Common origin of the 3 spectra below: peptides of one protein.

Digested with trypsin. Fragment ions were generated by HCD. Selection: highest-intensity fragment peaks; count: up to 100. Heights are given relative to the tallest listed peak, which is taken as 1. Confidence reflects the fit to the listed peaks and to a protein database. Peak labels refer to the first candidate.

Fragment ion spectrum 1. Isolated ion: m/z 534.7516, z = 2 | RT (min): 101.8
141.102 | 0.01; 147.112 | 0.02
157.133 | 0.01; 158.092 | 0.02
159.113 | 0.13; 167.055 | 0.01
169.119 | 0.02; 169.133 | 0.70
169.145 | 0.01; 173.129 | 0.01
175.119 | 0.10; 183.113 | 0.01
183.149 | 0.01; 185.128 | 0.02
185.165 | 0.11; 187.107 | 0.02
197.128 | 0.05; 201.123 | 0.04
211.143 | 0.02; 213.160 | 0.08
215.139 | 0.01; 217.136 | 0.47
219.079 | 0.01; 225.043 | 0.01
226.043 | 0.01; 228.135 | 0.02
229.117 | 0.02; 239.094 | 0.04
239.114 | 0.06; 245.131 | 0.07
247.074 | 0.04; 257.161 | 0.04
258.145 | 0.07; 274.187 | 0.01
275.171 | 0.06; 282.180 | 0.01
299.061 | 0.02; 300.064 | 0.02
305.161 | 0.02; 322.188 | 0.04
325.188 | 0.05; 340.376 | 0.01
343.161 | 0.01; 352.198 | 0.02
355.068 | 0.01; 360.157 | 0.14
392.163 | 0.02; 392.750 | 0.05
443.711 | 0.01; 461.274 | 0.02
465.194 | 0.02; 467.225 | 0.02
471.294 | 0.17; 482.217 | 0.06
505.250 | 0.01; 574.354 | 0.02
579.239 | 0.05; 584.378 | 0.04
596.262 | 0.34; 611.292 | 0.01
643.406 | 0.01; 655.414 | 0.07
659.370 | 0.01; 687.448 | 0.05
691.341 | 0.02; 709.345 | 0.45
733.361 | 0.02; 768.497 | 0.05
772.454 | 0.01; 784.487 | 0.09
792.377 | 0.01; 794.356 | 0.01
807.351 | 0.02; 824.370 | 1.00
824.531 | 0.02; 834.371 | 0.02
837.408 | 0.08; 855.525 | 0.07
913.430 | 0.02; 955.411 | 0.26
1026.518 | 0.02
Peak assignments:
ion	m/z
y1-NH3	158.092
y1	175.119
internal-DL-CO	201.123
a2	217.136
internal-MD-CO	219.079
internal-LN	228.135
internal-DL	229.117
b2	245.131
internal-MD	247.074
y2-NH3	305.161
y2	322.188
internal-DLN	343.161
b3	360.157
y3-NH3	465.194
y3	482.217
y4-NH3	579.239
y4	596.262
y5	709.345
y6-NH3	807.351
y6	824.370
y7	955.411
Call: LMDLNC(+57.02)FR - very high, 99%

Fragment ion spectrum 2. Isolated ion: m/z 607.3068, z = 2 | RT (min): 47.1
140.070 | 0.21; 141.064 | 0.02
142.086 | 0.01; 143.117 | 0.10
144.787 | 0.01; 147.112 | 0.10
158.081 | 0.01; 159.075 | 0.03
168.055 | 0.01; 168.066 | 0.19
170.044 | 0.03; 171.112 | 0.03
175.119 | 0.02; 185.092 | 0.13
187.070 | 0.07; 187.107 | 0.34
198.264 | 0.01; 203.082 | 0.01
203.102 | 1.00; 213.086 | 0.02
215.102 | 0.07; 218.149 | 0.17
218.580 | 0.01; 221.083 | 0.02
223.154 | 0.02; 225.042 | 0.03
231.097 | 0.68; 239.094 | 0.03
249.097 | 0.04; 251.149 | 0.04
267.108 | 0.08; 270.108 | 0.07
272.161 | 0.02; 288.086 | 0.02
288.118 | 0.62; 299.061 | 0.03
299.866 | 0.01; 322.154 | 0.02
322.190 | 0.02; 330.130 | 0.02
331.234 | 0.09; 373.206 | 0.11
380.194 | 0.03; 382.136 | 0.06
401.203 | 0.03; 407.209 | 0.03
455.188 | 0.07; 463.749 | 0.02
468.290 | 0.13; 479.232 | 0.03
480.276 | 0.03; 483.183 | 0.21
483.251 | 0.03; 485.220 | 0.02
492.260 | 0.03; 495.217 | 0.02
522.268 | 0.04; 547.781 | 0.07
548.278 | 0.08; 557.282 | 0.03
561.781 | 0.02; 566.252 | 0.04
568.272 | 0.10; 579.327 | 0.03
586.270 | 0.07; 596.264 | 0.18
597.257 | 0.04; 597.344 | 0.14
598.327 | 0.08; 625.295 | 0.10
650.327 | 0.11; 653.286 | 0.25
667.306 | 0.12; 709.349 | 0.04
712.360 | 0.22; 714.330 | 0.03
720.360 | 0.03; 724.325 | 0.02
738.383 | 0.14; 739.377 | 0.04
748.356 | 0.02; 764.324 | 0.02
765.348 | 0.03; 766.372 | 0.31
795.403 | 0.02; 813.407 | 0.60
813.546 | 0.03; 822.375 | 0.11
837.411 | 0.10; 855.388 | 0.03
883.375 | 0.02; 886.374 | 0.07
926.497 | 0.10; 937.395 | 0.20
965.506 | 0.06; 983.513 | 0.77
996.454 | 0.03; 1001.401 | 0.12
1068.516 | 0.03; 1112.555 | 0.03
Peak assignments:
ion	m/z
internal-GL-CO	143.117
y1	147.112
internal-EG-CO	159.075
internal-GL	171.112
internal-EG	187.070
a2	203.102
b2-H2O	213.086
y2	218.149
internal-HI-CO	223.154
b2	231.097
internal-EH-H2O	249.097
internal-HI	251.149
internal-EH	267.108
b3-H2O	270.108
internal-GLT	272.161
b3	288.118
y3	331.234
a4	373.206
internal-EHI	380.194
internal-DEH	382.136
b4	401.203
y7 2+	407.209
y8 2+	463.749
y4	468.290
internal-TDEH	483.183
y9-H2O 2+	483.251
y9 2+	492.260
internal-DEHI	495.217
y10-H2O 2+	547.781
y10-H2O 2+ M+1	548.278
y5-H2O	579.327
y6	712.360
y7-H2O	795.403
y7	813.407
a8	855.388
b8	883.375
y8	926.497
y9-H2O	965.506
y9	983.513
b9	996.454
y10	1112.555
Call: TEGLTDEHIAK - very high, 99%

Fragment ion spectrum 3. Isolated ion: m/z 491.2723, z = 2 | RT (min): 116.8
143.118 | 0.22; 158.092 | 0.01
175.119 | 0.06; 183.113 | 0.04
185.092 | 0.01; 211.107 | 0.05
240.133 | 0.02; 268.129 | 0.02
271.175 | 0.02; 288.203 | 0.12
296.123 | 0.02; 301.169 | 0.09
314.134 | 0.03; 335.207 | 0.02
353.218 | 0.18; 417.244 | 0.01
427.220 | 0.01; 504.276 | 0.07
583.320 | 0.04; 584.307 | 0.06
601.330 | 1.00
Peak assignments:
ion	m/z
y1-NH3	158.092
y1	175.119
a2	183.113
internal-PS	185.092
b2	211.107
a3	240.133
b3	268.129
y2-NH3	271.175
y2	288.203
internal-PSE-H2O	296.123
y5 2+	301.169
internal-PSE	314.134
y3	417.244
internal-IPSE	427.220
y4	504.276
y5-H2O	583.320
y5-NH3	584.307
y5	601.330
Call: (-17.03)-QVGIPSELR - very high, 99%

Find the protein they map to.
Small ribosomal subunit protein uS13 (rpsM, Q6MJ33, Bdellovibrio bacteriovorus).

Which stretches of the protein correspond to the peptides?
QVGIPSELR (36-44), TEGLTDEHIAK (45-55), LMDLNCFR (81-88).

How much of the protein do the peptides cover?
Coverage by residue: 28 of 124 (23%).